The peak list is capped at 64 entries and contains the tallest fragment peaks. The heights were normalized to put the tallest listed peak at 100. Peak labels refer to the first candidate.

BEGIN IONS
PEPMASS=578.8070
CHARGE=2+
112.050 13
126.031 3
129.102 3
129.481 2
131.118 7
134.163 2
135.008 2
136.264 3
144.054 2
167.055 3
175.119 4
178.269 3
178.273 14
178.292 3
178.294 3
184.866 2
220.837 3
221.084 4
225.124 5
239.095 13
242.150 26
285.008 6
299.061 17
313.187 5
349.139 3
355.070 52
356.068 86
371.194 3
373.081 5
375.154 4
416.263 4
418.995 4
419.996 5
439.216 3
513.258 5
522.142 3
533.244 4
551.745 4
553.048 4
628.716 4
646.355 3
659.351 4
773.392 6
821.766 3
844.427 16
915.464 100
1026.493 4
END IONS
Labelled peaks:
175.119,y1
416.263,y3
659.351,y5
773.392,y6
844.427,y7
915.464,y8
242.150,b2
313.187,b3
1026.493,y9-NH3
513.258,y9-H2O 2+
225.124,b2-NH3
371.194,int ELQ
Peptide matches:
- LQAANNELQR	99%
PTMs: none; Elemental formula: C47H81N17O17; Precursor mass error: -0.2 ppm; Matched intensity: 38%; Backbone bonds with an ion: 6 of 9; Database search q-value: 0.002; Protein's organism: Exaiptasia diaphana; Observed mass: 1155.599 Da; Residues the ladder does not order: L1-Q2, N6-E7, L8-Q9

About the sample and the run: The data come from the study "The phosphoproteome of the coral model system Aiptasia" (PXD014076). The origin of the sample is Exaiptasia diaphana. The sample: material: whole anemones; extract: TiO2 phosphopeptide enrichment after high pH fractionation. The peptides come from proteins digested with trypsin. The software merged each recognised isotope cluster into one peak at charge 1.